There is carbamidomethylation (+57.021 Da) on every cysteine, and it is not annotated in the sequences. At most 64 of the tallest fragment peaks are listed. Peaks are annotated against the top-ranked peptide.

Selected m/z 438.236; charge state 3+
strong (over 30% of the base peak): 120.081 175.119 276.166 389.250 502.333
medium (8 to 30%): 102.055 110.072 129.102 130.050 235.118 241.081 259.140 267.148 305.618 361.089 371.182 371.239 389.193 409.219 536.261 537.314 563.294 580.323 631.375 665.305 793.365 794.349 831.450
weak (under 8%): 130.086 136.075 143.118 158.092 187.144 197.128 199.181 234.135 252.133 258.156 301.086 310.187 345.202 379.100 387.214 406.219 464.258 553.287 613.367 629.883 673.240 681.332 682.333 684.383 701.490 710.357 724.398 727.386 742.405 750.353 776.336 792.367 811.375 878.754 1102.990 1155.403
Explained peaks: imm(E) = 102.06 | imm(H) = 110.07 | imm(F) = 120.08 | y1-NH3 = 158.09 | y1 = 175.12 | b2 = 235.12 | y2-H2O = 258.16 | y2-NH3 = 259.14 | y2 = 276.17 | y3-H2O = 371.24 | b3-NH3 = 389.19 | y3 = 389.25 | b3 = 406.22 | y4 = 502.33 | b4-NH3 = 536.26 | b4 = 553.29 | y5-H2O = 613.37 | y5 = 631.38 | b5-NH3 = 665.31 | b5 = 682.33 | y6-H2O = 742.41 | b6-H2O = 793.37 | b6-NH3 = 794.35 | b6 = 811.38
Possible identities:
1) HPK(carb)FEEILTR (prob. 0.90)
PTMs: carbamylation on K3
Matched intensity: 63%
Bonds covered: 8 of 9
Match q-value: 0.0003
Protein's organism: Mus musculus
Order not fixed by the main ion series: H1-P2

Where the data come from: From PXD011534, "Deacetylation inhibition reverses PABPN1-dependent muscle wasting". Origin (species): Mus musculus. Conditions of this sample: genotype: PABPN1 knockdown (shRNA); extract: acetyl-lysine peptide enrichment. Protease for the digest: trypsin. Tandem mass spectra were obtained on Q Exactive.